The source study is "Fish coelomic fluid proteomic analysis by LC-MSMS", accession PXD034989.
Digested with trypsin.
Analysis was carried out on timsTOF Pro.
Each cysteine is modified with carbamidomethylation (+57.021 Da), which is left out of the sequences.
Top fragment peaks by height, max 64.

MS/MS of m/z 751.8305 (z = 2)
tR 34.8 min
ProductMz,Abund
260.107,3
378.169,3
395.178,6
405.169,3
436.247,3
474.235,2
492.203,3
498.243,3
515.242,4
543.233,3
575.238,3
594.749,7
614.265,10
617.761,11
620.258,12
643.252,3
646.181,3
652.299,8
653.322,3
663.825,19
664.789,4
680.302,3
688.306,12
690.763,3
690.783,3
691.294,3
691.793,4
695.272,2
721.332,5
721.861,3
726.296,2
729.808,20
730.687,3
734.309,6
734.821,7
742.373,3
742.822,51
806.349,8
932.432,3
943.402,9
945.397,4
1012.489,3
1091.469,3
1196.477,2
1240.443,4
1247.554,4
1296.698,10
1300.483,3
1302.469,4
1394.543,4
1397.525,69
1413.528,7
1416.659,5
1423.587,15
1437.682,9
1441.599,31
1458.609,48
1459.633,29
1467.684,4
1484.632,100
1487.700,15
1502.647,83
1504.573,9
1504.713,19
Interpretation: QFHFHWGASDDR, probability 90%
PTMs: none
Elemental formula: C68H87N21O19
Monoisotopic mass: 1501.6487 Da
Mass error: -1.5 ppm
Bond coverage: 6 of 11
Neutral mass: 1501.646 Da
Order not shown by the fragments: Q1-F2, H3-F4, G7-A8, D10-R12
Matched peaks:
ion	m/z
prec	1502.647
prec-H2O^2+	742.822
y6	620.258
y10^2+	614.265
y8	943.402
y7	806.349
b3-H2O	395.178
y4	492.203
b4-NH3	543.233
b5-NH3	680.302
y3	405.169
b10-NH3	1196.477